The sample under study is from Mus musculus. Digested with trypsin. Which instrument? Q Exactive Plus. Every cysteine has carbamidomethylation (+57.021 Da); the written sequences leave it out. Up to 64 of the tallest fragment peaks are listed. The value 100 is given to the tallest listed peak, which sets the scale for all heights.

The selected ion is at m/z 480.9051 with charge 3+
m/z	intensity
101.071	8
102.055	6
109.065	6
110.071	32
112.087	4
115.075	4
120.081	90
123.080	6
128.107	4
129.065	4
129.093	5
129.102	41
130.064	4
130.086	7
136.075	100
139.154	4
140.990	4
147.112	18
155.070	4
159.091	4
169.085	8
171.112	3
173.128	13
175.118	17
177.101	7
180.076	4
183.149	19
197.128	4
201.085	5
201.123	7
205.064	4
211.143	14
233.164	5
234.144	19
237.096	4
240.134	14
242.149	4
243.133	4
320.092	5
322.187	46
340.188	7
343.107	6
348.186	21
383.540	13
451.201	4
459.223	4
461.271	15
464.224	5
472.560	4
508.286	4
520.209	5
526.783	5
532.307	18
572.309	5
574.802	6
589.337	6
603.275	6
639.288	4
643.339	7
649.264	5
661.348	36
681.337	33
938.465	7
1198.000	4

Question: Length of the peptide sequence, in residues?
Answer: 13 residues in total.

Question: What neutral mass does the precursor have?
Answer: The neutral mass is 1439.693 Da, from (m/z − 1.00728) × 3.

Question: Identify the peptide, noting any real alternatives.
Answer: VTDGM[Oxidation]FLEALNSK, 0.99

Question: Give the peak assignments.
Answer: imm. E 102.06, y(2)-NH3++ 109.07, imm. F 120.08, y(1)-H2O 129.10, y(1)-NH3 130.09, y(1) 147.11, a(2) 173.13, b(2) 201.12, y(2) 234.14, int. DGM[Oxidation] 320.09, y(3) 348.19, y(4) 461.27, b(5) 520.21, y(5) 532.31, b(6)-CH4SO 603.28, y(6)-H2O 643.34, b(6)-H2O 649.26, y(6) 661.35